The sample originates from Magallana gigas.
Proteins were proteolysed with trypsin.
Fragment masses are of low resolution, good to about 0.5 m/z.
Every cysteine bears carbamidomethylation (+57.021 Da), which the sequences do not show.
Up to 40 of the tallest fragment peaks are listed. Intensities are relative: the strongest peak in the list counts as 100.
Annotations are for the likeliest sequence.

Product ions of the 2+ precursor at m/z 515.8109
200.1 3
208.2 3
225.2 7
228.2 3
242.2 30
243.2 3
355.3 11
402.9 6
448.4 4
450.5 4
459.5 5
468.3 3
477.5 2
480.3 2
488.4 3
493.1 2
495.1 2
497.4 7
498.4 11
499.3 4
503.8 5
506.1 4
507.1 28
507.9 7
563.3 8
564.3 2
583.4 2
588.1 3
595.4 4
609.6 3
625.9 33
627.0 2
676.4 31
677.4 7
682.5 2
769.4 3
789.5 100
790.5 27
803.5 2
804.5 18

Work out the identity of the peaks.
y4 = 448.4, y5 +D = 563.3, y6 +L = 676.4, y7 +I = 789.5, y8^2+ +Q = 459.5, b2 +LQ = 242.2, b3 +I = 355.3, b4 +L = 468.3, b5 +D = 583.4, b2-17 = 225.2, precursor-18^2+ = 507.1, y5 M+1 = 564.3, y6 M+1 = 677.4, y7 M+1 = 790.5

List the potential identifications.
LQILDTLSK
Estimated confidence: 0.99

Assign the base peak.
The peak at m/z 789.5 is assigned to y7, which represents the last 7 residues (ILDTLSK), charge 1+.

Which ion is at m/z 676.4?
The peak at m/z 676.4 comes from y6, that is, the last 6 residues (LDTLSK), charge 1+.

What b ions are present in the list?
b2, b3, b4 and b5.